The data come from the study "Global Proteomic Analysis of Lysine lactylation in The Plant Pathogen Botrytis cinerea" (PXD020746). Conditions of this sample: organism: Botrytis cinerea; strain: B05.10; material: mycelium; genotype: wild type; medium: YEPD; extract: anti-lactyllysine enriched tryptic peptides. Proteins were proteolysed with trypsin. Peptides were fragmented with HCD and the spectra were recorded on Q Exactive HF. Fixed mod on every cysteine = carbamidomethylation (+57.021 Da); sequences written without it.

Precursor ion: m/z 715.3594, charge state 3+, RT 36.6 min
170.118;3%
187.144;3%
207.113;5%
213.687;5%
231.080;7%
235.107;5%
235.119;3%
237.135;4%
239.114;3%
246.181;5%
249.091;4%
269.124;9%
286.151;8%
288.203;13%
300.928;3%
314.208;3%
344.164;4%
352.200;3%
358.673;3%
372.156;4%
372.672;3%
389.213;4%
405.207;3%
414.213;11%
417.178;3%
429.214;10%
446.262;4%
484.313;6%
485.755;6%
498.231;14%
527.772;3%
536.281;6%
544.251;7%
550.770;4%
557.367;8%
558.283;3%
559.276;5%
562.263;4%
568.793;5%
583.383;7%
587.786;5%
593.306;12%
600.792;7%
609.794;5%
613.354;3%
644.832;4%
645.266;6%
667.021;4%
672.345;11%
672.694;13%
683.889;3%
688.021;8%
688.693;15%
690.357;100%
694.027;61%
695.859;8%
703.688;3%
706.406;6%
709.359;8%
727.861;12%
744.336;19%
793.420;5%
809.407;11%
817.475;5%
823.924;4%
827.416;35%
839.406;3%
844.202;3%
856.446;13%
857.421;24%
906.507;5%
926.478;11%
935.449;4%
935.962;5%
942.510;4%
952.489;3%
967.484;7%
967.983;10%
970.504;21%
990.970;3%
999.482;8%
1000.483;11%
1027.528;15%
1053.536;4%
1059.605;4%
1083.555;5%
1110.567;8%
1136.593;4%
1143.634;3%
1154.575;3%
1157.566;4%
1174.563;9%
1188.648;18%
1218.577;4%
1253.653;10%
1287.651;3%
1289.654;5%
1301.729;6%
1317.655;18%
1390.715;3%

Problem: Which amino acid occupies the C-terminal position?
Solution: K = lysine.

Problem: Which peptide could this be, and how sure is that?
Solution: {"ERPDM(ox)VLIM(ox)TVHPGFGGQK": 0.99}

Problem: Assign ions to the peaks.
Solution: int M(ox)T-H2O (231.080); int HP (235.119); int VH (237.135); int M(ox)T (249.091); b2-NH3 (269.124); b2 (286.151); b6++ (372.672); y4 (389.213); y8++ (414.213); b7++ (429.214); b8++ (485.755); b4 (498.231); y5 (536.281); int PGFGGQ (544.251); b9++ (559.276); y11++ (587.786); y6 (593.306); b10-H2O++ (600.792); b10++ (609.794); b5 (645.266); y18+++ (672.345); y7 (690.357); prec-CH4SO+++ (694.027); prec-H2O+++ (709.359); b12++ (727.861); b6 (744.336); b7-CH4SO (793.420); y15++ (823.924); y8 (827.416); b7-H2O (839.406); b7 (857.421); b8-CH4SO (906.507); y9 (926.478); b17++ (935.449); a8 (942.510); b8-H2O (952.489); b8 (970.504); b18-NH3++ (990.970); b18++ (999.482); y10 (1027.528); b9-CH4SO (1053.536); y11-CH4SO (1110.567); y11 (1174.563); b10 (1218.577); b11-CH4SO (1253.653); y12 (1287.651); a11 (1289.654); b11 (1317.655); b12-CH4SO (1390.715)